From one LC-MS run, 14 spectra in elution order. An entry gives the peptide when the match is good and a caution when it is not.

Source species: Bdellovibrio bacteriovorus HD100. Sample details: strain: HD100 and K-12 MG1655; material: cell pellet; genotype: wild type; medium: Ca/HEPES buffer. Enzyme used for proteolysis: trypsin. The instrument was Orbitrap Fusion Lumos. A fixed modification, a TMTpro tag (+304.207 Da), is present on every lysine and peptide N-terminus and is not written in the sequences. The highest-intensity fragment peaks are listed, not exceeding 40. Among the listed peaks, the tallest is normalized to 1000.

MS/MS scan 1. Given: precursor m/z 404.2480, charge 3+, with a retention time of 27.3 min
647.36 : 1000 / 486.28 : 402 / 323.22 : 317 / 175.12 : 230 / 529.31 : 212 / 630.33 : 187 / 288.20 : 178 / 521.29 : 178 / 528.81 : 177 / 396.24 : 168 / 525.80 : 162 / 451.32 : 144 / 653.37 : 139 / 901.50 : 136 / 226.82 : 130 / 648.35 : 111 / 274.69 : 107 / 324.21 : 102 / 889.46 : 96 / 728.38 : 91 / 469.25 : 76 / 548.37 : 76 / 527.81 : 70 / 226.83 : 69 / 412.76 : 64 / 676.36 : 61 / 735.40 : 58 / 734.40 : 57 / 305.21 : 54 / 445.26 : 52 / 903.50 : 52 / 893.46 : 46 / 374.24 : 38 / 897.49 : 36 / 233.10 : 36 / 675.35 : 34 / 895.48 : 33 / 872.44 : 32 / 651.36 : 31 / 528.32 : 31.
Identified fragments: -
Call: unidentified

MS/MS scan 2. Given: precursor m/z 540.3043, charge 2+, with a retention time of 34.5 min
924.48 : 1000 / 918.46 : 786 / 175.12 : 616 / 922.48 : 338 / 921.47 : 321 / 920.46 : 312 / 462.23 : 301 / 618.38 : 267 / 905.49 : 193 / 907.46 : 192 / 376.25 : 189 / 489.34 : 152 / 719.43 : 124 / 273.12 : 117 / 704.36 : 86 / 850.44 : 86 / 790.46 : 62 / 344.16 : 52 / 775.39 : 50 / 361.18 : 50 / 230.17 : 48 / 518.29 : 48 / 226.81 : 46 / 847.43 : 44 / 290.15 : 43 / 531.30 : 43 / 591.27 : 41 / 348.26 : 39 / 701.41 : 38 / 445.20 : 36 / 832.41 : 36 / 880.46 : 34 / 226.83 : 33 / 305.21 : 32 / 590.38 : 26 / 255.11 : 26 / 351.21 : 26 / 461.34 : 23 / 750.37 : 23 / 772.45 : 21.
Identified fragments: 175.12 (y1), 273.12 (y2-NH3), 290.15 (y2), 305.21 (whole tag), 344.16 (y3-NH3), 348.26 (a1), 361.18 (y3), 376.25 (b1), 445.20 (y4-NH3), 461.34 (a2), 462.23 (y4), 489.34 (b2), 531.30 (p-H2O++), 590.38 (a3), 591.27 (y5), 618.38 (b3), 701.41 (b4-H2O), 704.36 (y6), 719.43 (b4), 772.45 (b5-H2O), 790.46 (b5), 905.49 (b6)
Call: AIETADR
Match confidence: strong
Chemical formula: C39[13C]7H79N11[15N]2O16
Cleavages seen: 6 of 6

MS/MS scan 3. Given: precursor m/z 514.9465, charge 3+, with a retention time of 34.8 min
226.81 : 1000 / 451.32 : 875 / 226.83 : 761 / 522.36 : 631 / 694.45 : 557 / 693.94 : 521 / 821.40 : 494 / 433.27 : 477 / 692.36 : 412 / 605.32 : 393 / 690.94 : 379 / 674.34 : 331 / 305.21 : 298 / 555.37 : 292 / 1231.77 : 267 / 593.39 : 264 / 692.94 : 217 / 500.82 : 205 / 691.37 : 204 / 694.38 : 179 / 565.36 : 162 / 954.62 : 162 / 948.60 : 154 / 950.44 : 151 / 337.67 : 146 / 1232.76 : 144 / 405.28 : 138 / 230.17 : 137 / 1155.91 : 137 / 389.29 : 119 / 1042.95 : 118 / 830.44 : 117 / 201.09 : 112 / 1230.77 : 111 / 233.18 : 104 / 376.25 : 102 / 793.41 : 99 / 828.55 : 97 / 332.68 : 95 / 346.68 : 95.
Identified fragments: 305.21 (whole tag), 376.25 (b1), 405.28 (a2), 433.27 (b2), 451.32 (y1), 522.36 (y2), 593.39 (y3), 605.32 (b4), 674.34 (b5-H2O), 692.36 (b5), 793.41 (a6), 821.40 (b6), 950.44 (b7)
Call: AGDGSEEAAK
Match confidence: very strong
Chemical formula: C52[13C]14H109N13[15N]4O24
Cleavages seen: 8 of 9

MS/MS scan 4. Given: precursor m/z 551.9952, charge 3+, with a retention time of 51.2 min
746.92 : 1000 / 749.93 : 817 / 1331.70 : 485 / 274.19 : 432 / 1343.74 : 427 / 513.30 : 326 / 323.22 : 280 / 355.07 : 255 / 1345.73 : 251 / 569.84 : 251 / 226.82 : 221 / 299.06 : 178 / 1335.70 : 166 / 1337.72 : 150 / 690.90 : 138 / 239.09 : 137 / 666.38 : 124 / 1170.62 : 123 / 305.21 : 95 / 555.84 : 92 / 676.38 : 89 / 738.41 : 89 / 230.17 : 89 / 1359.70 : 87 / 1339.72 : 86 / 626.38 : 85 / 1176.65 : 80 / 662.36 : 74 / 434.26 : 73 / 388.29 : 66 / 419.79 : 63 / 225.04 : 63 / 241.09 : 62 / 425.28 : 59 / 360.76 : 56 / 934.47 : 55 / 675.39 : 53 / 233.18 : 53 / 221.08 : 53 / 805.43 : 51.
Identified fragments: 305.21 (whole tag), 360.76 (y3++), 425.28 (y4++), 434.26 (b1), 676.38 (b3), 805.43 (b4), 934.47 (b5)
Call: EIEEEIKR
Match confidence: strong
Chemical formula: C60[13C]14H126N14[15N]4O23
Cleavages seen: 4 of 7

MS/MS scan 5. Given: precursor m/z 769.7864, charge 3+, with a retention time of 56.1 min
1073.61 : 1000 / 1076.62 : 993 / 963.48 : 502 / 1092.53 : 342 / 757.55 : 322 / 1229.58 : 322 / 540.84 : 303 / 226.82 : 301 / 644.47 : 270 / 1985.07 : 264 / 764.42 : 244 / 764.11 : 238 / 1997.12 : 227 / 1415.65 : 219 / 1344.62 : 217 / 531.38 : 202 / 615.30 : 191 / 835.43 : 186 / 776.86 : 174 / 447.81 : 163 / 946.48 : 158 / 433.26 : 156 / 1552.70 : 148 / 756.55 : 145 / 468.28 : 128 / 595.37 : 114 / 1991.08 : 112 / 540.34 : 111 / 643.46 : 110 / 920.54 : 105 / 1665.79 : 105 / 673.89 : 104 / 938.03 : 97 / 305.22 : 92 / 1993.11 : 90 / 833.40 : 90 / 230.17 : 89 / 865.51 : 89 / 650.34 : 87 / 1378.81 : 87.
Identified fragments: 305.22 (whole tag), 433.26 (y4++), 468.28 (b1), 764.11 (p-NH3+++), 764.42 (b4-H2O), 865.51 (y4), 920.54 (y10++)
Call: YLNSLKDREEK
Match confidence: weak
Apparently also in the isolation window: ILILHADHEQNASTSTVR (3+), giving 531.38 (b2), 644.47 (b3), 650.34 (y6), 757.55 (b4), 835.43 (y8), 963.48 (y9), 1092.53 (y10), 1229.58 (y11), 1344.62 (y12), 1415.65 (y13), 1665.79 (y15)

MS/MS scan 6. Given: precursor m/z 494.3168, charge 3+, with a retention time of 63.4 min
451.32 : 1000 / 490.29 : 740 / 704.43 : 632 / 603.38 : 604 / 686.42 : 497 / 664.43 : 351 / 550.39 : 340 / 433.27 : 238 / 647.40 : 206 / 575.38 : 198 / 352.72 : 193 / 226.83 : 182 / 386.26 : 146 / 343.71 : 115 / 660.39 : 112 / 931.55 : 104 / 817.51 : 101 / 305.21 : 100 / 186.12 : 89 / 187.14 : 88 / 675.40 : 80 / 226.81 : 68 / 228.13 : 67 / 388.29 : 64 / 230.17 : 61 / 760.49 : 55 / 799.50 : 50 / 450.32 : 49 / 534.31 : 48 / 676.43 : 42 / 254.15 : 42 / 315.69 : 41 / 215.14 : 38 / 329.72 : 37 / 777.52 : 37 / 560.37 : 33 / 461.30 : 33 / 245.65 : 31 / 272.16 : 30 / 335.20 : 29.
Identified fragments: 187.14 (internal LT-CO), 215.14 (internal LT), 228.13 (internal LN), 254.15 (internal GLT-H2O), 272.16 (internal GLT), 305.21 (whole tag), 433.27 (b1), 451.32 (y1), 490.29 (b2), 550.39 (y2), 575.38 (a3), 603.38 (b3), 647.40 (y3-NH3), 664.43 (y3), 676.43 (a4), 686.42 (b4-H2O), 704.43 (b4), 760.49 (y4-NH3), 777.52 (y4), 799.50 (b5-H2O), 817.51 (b5), 931.55 (b6)
Call: QGLTLNVK
Match confidence: very strong
Chemical formula: C54[13C]14H119N13[15N]4O18
Cleavages seen: 7 of 7

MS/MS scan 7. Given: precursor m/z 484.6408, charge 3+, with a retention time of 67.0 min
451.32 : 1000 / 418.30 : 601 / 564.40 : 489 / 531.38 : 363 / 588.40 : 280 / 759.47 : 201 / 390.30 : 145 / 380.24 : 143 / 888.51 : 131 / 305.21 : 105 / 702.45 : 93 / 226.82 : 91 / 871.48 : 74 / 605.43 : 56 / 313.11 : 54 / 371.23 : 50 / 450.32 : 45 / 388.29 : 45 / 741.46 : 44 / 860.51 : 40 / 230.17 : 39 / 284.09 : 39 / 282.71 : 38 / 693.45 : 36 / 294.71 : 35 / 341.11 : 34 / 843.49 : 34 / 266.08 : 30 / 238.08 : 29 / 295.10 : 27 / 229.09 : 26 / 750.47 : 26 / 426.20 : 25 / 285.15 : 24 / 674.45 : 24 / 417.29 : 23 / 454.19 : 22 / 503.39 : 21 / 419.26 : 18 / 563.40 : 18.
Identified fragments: 229.09 (internal GNG), 282.71 (y2++), 285.15 (internal LGN), 305.21 (whole tag), 390.30 (a1), 418.30 (b1), 451.32 (y1), 503.39 (a2), 531.38 (b2), 564.40 (y2), 588.40 (b3), 674.45 (a4), 693.45 (y3), 702.45 (b4), 741.46 (b5-H2O), 750.47 (y4), 759.47 (b5), 860.51 (a6), 871.48 (b6-NH3), 888.51 (b6)
Call: ILGNGELK
Match confidence: very strong
Chemical formula: C53[13C]14H116N12[15N]4O18
Cleavages seen: 7 of 7

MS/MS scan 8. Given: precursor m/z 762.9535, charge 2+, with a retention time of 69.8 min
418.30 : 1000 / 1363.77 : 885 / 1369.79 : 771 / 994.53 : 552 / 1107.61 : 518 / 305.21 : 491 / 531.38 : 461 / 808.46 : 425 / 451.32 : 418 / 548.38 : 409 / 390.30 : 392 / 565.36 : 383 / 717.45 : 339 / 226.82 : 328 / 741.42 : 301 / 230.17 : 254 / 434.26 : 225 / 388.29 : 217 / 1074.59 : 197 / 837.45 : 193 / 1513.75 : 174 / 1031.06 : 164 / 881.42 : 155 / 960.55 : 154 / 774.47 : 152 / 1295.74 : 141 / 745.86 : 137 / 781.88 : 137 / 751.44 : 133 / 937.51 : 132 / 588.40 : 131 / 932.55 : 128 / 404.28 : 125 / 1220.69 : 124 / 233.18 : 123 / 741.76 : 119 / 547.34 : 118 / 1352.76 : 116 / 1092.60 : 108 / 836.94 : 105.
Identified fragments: 305.21 (whole tag), 390.30 (a1), 418.30 (b1), 451.32 (y1), 531.38 (b2), 565.36 (y2), 588.40 (b3), 717.45 (b4), 751.44 (y3), 774.47 (b5), 808.46 (y4), 932.55 (a6), 937.51 (y5), 960.55 (b6), 994.53 (y6), 1074.59 (b7), 1107.61 (y7)
Call: IIGEGWNK
Match confidence: very strong
Chemical formula: C58[13C]14H115N13[15N]4O18
Cleavages seen: 7 of 7

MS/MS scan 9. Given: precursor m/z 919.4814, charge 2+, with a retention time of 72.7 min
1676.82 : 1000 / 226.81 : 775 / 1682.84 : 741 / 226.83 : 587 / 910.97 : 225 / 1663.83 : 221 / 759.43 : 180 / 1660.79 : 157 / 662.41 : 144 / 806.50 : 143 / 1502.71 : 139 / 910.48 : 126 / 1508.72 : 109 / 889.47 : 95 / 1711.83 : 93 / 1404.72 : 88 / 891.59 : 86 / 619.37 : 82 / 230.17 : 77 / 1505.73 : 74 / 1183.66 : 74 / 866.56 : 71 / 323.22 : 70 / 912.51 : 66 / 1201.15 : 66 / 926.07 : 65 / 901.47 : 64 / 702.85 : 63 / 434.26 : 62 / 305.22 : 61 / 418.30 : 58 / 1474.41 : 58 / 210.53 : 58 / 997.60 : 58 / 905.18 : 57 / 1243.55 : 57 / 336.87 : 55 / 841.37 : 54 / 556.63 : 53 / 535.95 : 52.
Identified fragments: 305.22 (whole tag), 434.26 (b1), 702.85 (y8++), 841.37 (y6), 866.56 (b2), 910.48 (p-H2O++), 910.97 (p-NH3++), 997.60 (b3), 1183.66 (b4), 1404.72 (y8), 1663.83 (b8)
Call: EKMWSFMDR
Match confidence: very strong
Chemical formula: C70[13C]14H130N16[15N]4O21S2
Cleavages seen: 5 of 8

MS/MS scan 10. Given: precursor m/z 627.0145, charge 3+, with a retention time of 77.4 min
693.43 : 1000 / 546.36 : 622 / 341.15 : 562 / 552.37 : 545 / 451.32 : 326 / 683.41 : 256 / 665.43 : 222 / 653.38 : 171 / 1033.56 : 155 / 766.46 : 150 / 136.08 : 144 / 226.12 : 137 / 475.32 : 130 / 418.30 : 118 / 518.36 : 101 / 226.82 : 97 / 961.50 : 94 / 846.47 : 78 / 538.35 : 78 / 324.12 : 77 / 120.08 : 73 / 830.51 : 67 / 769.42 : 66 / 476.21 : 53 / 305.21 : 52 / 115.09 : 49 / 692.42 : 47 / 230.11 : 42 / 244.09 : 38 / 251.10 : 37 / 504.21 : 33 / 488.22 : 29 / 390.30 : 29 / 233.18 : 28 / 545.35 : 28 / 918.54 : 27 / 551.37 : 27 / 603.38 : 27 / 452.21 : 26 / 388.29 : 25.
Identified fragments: 120.08 (F immonium), 136.08 (Y immonium), 226.12 (internal PQ), 244.09 (internal QD), 305.21 (whole tag), 341.15 (internal PQD), 390.30 (a1), 418.30 (b1), 451.32 (y1), 475.32 (b2), 488.22 (internal FPQD), 504.21 (internal PQDY), 518.36 (a3), 546.36 (b3), 552.37 (y2), 665.43 (a4), 683.41 (y3), 693.43 (b4), 846.47 (y4), 918.54 (b6), 961.50 (y5), 1033.56 (b7)
Call: LGAFPQDYMTK
Match confidence: very strong
Chemical formula: C74[13C]14H137N15[15N]4O23S
Cleavages seen: 9 of 10

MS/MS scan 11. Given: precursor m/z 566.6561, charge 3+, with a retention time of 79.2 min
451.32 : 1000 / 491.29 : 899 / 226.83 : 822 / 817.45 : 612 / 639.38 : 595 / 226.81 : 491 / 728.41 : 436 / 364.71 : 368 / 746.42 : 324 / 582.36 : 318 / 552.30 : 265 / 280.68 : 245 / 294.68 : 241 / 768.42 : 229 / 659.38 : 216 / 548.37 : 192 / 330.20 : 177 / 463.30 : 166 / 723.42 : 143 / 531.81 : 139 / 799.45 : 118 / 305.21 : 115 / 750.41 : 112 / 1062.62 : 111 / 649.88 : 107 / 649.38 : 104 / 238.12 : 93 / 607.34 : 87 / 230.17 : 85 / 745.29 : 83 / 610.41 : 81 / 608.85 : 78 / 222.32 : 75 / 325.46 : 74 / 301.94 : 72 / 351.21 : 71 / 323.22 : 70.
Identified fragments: 305.21 (whole tag), 451.32 (y1), 463.30 (a1), 491.29 (b1), 582.36 (y2), 639.38 (y3), 659.38 (b3), 728.41 (b4-H2O), 746.42 (b4), 750.41 (y4-H2O), 768.42 (y4), 799.45 (b5-H2O), 817.45 (b5)
Call: WPASAIEGMK
Match confidence: very strong
Chemical formula: C65[13C]14H126N14[15N]4O20S
Cleavages seen: 8 of 9

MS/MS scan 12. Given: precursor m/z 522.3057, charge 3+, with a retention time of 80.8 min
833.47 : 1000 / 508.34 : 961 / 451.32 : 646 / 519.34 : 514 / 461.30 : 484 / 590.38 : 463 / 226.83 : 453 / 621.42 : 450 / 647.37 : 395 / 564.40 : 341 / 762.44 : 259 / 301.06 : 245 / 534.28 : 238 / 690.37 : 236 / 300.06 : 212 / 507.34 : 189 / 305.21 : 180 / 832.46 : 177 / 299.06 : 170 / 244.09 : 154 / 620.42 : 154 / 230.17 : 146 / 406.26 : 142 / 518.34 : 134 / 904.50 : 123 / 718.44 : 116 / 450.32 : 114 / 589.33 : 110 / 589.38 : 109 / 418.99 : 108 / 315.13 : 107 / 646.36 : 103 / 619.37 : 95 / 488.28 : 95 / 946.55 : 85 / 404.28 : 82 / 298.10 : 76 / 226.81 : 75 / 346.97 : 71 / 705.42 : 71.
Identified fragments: 305.21 (whole tag), 404.28 (b1), 461.30 (b2), 488.28 (y4), 589.33 (y5), 690.37 (y6), 705.42 (b4), 762.44 (b5)
Call: VGPFGLTTEALR
Match confidence: strong
Chemical formula: C65[13C]7H118N16[15N]2O20
Cleavages seen: 7 of 11

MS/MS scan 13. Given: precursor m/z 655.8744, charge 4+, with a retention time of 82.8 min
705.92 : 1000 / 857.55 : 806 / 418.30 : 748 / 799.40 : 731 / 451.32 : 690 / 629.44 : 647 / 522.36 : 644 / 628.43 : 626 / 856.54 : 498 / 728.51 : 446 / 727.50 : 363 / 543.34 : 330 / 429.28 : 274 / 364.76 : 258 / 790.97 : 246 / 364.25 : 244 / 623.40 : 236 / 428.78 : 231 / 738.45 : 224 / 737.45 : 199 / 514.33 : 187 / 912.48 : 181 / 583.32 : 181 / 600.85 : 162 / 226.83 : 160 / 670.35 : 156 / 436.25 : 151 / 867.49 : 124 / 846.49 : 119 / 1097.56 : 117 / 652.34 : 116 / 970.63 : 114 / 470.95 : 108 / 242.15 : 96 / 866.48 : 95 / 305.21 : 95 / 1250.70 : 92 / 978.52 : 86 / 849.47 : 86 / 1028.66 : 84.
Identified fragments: 305.21 (whole tag), 436.25 (b1), 470.95 (y9+++), 543.34 (y6++), 583.32 (b2), 600.85 (y7++), 652.34 (b3-H2O), 670.35 (b3), 705.92 (y9++), 790.97 (y11++), 799.40 (b4), 846.49 (y12-NH3++), 912.48 (b5), 1097.56 (b7)
Call: MFSELQGLPIDHELVKR
Match confidence: very strong
Chemical formula: C106[13C]14H196N26[15N]4O32S
Cleavages seen: 10 of 16
Apparently also in the isolation window: LPLVELGAENTAK (3+), giving 451.32 (y1), 522.36 (y2), 623.40 (y3), 628.43 (b3), 727.50 (b4), 737.45 (y4), 856.54 (b5), 866.48 (y5)

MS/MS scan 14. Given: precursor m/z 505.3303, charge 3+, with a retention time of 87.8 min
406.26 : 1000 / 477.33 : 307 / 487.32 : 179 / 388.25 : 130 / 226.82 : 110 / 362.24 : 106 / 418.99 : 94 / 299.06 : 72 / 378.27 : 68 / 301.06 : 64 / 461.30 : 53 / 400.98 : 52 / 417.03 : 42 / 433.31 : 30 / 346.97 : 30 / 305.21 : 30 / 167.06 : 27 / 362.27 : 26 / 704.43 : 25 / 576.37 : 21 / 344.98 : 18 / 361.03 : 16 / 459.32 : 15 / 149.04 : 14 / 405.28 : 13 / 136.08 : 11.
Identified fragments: -
Call: unassigned